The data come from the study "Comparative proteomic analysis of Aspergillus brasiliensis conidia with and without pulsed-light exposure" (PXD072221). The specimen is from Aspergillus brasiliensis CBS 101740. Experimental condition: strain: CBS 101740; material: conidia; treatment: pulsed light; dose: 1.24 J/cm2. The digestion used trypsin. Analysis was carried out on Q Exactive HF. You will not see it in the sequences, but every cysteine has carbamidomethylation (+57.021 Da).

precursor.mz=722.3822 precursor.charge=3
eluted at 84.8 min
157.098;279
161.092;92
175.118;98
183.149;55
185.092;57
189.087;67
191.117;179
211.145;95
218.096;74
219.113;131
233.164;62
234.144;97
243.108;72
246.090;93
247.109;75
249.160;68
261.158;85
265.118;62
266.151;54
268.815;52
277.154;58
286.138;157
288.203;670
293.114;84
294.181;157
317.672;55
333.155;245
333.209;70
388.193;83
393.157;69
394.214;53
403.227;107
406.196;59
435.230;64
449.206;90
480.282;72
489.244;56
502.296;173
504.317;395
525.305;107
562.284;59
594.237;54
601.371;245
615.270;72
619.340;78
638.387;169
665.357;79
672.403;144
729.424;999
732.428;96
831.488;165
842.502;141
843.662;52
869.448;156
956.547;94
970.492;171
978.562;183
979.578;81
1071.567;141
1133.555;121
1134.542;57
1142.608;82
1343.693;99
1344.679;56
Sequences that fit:
- GVEYIFLSNADNLGAVVDLR (confidence 99%)
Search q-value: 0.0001 | Taxon: Aspergillus brasiliensis | Observed mass: 2164.125 Da | Order not shown by the fragments: G1-V2, F6-L7, S8-N9
Ion assignments:
157.098;279 <b2+>
161.092;92 <unknown>
175.118;98 <y1+>
183.149;55 <unknown>
185.092;57 <unknown>
189.087;67 <unknown>
191.117;179 <unknown>
211.145;95 <unknown>
218.096;74 <unknown>
219.113;131 <unknown>
233.164;62 <int. IF-CO>
234.144;97 <unknown>
243.108;72 <unknown>
246.090;93 <unknown>
247.109;75 <unknown>
249.160;68 <int. YI-CO>
261.158;85 <int. IF>
265.118;62 <int. EY-CO>
266.151;54 <unknown>
268.815;52 <unknown>
277.154;58 <int. YI>
286.138;157 <b3+>
288.203;670 <y2+>
293.114;84 <int. EY>
294.181;157 <unknown>
317.672;55 <unknown>
333.155;245 <unknown>
333.209;70 <unknown>
388.193;83 <unknown>
393.157;69 <unknown>
394.214;53 <unknown>
403.227;107 <y3+>
406.196;59 <int. EYI>
435.230;64 <unknown>
449.206;90 <b4+>
480.282;72 <unknown>
489.244;56 <unknown>
502.296;173 <y4+>
504.317;395 <unknown>
525.305;107 <unknown>
562.284;59 <b5+>
594.237;54 <unknown>
601.371;245 <y5+>
615.270;72 <unknown>
619.340;78 <unknown>
638.387;169 <unknown>
665.357;79 <unknown>
672.403;144 <y6+>
729.424;999 <y7+>
732.428;96 <unknown>
831.488;165 <unknown>
842.502;141 <y8+>
843.662;52 <unknown>
869.448;156 <unknown>
956.547;94 <y9+>
970.492;171 <unknown>
978.562;183 <unknown>
979.578;81 <unknown>
1071.567;141 <y10+>
1133.555;121 <unknown>
1134.542;57 <unknown>
1142.608;82 <y11+>
1343.693;99 <y13+>
1344.679;56 <unknown>
Probable co-eluting peptide: AFNMFVLDPIFK, charge 2, m/z 721.38; its peaks: b2+ 219.11, y2+ 294.18, b3+ 333.16, y4+ 504.32, y5+ 619.34, y6+ 732.43, y8+ 978.56